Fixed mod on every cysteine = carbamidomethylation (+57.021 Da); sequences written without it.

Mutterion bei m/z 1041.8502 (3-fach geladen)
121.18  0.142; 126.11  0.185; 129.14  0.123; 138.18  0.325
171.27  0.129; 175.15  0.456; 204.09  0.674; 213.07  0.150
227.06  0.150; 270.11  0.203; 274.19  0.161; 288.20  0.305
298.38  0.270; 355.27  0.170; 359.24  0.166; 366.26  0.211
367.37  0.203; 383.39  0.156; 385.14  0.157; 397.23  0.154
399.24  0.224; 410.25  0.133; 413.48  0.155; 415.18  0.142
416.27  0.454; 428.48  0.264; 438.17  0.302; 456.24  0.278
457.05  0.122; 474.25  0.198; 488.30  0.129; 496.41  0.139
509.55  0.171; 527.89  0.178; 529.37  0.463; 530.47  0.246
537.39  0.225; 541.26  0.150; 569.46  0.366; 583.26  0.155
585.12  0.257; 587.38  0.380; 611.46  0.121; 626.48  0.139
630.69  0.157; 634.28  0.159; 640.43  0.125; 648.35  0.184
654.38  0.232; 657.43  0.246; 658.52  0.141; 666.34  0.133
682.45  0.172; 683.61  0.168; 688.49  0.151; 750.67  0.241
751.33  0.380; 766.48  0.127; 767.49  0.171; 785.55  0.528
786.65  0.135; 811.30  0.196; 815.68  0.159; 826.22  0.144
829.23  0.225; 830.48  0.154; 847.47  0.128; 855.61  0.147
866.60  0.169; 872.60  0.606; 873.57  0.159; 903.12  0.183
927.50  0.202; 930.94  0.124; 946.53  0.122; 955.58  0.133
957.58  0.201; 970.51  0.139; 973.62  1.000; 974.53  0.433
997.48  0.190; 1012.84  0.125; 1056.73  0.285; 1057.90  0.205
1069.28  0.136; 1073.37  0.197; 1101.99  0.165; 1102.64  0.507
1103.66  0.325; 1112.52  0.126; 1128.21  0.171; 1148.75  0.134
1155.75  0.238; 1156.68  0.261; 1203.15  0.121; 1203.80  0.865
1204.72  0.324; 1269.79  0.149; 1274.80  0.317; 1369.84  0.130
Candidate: LGVADIIDCVVLTSS[Phospho]PEATETSQQLQLR (prob. 65%); alternatively LGVADIIDCVVLTS[Phospho]SPEATETSQQLQLR (prob. 25%); alternatively LGVADIIDCVVLT[Phospho]SSPEATETSQQLQLR (prob. 10%)
Protein match: NFATC2-interacting protein (NFATC2IP, Q8NCF5); Taxon: Homo sapiens
Fragment annotation (first sequence): [(171.27, "b2"), (175.15, "y1"), (270.11, "b3"), (288.20, "y2"), (416.27, "y3"), (456.24, "b5"), (529.37, "y4"), (569.46, "b6"), (640.43, "y5-NH3"), (657.43, "y5"), (658.52, "y5+i"), (682.45, "b7"), (767.49, "y6-H2O"), (785.55, "y6"), (786.65, "y6+i"), (829.23, "y15-H3PO4^2"), (872.60, "y7"), (873.57, "y7+i"), (955.58, "y8-H2O"), (957.58, "b9"), (973.62, "y8"), (974.53, "y8+i"), (1056.73, "b10"), (1057.90, "b10+i"), (1102.64, "y9"), (1103.66, "y9+i"), (1155.75, "b11"), (1203.80, "y10"), (1204.72, "y10+i"), (1274.80, "y11"), (1369.84, "b13 or b26-H3PO4^2")]

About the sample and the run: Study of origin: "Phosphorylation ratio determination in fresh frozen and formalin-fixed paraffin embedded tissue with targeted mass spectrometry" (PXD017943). This one is from Homo sapiens. Conditions of this sample: material: formalin-fixed paraffin-embedded brain tissue; clinical group: glioblastoma multiforme. Data were collected on Orbitrap Fusion Lumos. MS2 resolution: low (0.5 m/z tolerance).